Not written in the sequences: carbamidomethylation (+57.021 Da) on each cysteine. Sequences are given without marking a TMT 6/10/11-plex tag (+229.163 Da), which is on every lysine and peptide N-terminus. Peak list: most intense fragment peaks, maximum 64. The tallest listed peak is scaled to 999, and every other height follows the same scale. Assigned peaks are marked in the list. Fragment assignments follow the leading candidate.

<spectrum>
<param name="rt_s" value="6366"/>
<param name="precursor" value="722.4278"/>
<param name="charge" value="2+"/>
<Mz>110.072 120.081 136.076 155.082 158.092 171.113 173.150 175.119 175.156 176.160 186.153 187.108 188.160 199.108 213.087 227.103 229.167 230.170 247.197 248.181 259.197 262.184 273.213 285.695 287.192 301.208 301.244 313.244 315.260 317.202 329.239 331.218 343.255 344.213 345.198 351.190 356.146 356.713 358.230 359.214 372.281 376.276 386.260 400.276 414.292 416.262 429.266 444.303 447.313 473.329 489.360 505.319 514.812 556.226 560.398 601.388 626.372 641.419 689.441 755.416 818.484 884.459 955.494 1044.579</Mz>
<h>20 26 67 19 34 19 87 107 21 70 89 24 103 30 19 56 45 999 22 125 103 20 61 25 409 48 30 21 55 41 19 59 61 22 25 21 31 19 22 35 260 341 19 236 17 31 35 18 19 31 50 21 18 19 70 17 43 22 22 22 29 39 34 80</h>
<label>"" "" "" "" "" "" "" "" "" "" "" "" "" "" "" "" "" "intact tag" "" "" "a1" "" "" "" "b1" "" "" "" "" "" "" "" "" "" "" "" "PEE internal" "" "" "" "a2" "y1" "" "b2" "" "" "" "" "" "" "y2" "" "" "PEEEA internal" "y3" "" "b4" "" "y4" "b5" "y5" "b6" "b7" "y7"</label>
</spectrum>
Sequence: GLPEEEAIK, secure, 99%
Molecular formula: C59[13C]8H112N12[15N]2O20; Error: +1.7 ppm; Matched intensity: 61%; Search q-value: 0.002

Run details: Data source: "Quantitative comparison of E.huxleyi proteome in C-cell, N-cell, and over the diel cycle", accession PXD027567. The sample was obtained from Emiliania huxleyi. Cleaved with trypsin. Instrument: Q Exactive HF (fragmentation by HCD).